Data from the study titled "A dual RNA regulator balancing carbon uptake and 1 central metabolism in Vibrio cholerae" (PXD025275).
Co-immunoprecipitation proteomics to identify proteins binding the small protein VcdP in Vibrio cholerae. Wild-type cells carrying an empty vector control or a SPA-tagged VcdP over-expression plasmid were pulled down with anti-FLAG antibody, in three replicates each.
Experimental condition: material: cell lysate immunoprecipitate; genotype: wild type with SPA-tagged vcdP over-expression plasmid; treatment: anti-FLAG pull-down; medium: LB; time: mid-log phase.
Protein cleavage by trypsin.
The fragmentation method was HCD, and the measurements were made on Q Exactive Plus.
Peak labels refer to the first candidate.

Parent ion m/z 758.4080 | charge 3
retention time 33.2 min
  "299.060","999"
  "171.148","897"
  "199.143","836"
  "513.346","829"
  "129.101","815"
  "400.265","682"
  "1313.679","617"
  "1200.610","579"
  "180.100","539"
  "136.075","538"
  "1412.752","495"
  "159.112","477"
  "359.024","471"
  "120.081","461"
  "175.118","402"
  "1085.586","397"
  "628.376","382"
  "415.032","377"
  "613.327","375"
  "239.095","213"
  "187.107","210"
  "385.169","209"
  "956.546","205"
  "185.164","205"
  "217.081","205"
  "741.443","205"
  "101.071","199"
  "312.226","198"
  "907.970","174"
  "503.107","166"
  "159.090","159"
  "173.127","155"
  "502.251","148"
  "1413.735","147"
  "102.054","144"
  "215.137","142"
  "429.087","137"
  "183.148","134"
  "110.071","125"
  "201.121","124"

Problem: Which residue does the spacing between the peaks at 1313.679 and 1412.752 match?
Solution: Gap: 99.073 | Match: valine (V) | Residue mass: 99.068

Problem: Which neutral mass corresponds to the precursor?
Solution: That works out to 2272.202 Da: (m/z − 1.00728) × 3.

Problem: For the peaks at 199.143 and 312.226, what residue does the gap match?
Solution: The gap amounts to 113.083; the matching residue is leucine or isoleucine (L/I) at residue mass 113.084.

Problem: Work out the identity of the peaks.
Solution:
mz,ion
175.118,y1 +R
400.265,y3 +PK
513.346,y4 +L
628.376,y5 +D
956.546,y8 +SQL
1085.586,y9 +E
1200.610,y10 +D
1313.679,y11 +L
1412.752,y12 +V
907.970,y16²⁺
199.143,b2 +VV
312.226,b3 +L
171.148,a2
173.127,int. TV-CO
201.121,int. TV
217.081,int. DT
101.071,imm Q
102.054,imm E

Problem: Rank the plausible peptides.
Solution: VVLM(ox)SDTVVLDESQLDLPKR
Confidence in the match: confident, 99%

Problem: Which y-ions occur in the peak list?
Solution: y1, y3, y4, y5, y8, y9, y10, y11, y12 and y16.